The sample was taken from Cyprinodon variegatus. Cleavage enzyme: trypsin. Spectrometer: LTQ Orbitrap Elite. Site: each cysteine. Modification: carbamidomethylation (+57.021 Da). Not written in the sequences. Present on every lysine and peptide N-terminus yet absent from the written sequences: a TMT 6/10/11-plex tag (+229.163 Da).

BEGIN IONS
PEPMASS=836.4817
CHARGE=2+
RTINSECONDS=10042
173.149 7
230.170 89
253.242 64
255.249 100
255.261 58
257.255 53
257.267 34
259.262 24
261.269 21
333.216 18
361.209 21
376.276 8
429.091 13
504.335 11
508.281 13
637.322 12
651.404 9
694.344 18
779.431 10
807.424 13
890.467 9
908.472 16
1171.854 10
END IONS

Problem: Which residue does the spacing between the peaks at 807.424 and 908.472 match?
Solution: The interval measures 101.048 and matches threonine (T), residue mass 101.048.

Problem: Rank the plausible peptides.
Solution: MFEGLTLFQK, high, 99%

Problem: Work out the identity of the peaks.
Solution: 376.276 = y1, 504.335 = y2, 651.404 = y3, 361.209 = b1, 508.281 = b2, 637.322 = b3, 694.344 = b4, 807.424 = b5, 908.472 = b6, 890.467 = b6-H2O, 333.216 = a1, 779.431 = a5, 230.170 = intact tag

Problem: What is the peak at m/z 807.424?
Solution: m/z 807.424 is b5: the first 5 residues (MFEGL), charge 1+.

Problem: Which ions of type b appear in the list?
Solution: b1, b2, b3, b4, b5 and b6.

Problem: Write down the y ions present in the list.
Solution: y1, y2 and y3.

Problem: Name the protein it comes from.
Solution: Glutathione S-transferase rho (A0A3Q2E7J5), residues 148 to 157.